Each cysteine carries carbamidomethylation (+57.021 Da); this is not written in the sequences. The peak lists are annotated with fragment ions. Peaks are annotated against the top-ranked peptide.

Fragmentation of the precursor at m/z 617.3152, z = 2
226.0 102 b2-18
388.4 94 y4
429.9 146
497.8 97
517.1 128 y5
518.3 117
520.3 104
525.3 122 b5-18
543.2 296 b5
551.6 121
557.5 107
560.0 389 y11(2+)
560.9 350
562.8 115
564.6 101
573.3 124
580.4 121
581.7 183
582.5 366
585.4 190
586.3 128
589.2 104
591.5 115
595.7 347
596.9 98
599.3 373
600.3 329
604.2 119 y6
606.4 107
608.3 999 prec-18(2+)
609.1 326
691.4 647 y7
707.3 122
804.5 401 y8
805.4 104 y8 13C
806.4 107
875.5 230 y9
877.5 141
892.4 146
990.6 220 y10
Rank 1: DKDALSSEGVGR
Confidence: confident, 99%
Chemical formula: C49H84N16O21
Calculated monoisotopic mass: 1232.5997 Da
Explained intensity: 45%
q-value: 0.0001
Observed mass: 1232.616 Da

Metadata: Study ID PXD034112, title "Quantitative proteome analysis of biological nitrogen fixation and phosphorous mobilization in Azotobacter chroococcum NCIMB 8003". The sample: organism: Azotobacter chroococcum; strain: NCIMB 8003; material: cells. Peptides were generated by digestion with trypsin. The spectra come from Orbitrap Fusion, and fragmentation was by CID. Fragment masses are of low resolution, good to about 0.5 m/z.